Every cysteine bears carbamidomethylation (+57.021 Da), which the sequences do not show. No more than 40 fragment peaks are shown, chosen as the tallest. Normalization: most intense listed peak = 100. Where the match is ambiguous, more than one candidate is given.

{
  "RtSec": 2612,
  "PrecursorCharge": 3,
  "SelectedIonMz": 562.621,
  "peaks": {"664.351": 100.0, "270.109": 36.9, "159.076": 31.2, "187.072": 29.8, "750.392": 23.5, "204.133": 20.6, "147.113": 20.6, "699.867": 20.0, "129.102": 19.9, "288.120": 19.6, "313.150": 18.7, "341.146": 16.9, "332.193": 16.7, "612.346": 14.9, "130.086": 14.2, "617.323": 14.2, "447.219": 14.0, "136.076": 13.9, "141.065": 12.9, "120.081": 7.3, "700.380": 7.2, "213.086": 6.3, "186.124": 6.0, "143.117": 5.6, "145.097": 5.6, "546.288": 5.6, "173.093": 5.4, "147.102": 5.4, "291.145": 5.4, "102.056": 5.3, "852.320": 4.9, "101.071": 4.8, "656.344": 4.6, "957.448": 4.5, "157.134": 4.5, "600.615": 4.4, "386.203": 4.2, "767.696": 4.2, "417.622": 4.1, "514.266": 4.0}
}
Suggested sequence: GETAPGRSEALAVDGAGK
Certainty: 99%
Runners-up: none
Formula: C69H116N22O27
Matched intensity: 75%
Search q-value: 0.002
Observed mass: 1684.841 Da
Residues whose order the peaks leave open: G1-E2, P5-L11, G15-A16
Labelled peaks: y1 +K 147.113 | y2 +G 204.133 | y4 +GA 332.193 | y5 +D 447.219 | y6 +V 546.288 | y7 +A 617.323 | y14^2+ 664.351 | y15^2+ +A 699.867 | y16^2+ +T 750.392 | b2 +GE 187.072 | b3 +T 288.120 | y1-H2O 129.102 | y1-NH3 130.086 | y2-H2O 186.124 | b3-H2O 270.109 | b4-H2O 341.146 | a2 159.076 | int. TA-CO 145.097 | int. TA 173.093 | imm(E) 102.056

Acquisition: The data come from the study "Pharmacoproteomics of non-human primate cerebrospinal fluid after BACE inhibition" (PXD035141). The sample was sourced from Macaca mulatta. Experimental condition: material: cerebrospinal fluid. The protein sample was treated with trypsin for digestion. The spectra come from Q Exactive, and fragmentation was by HCD.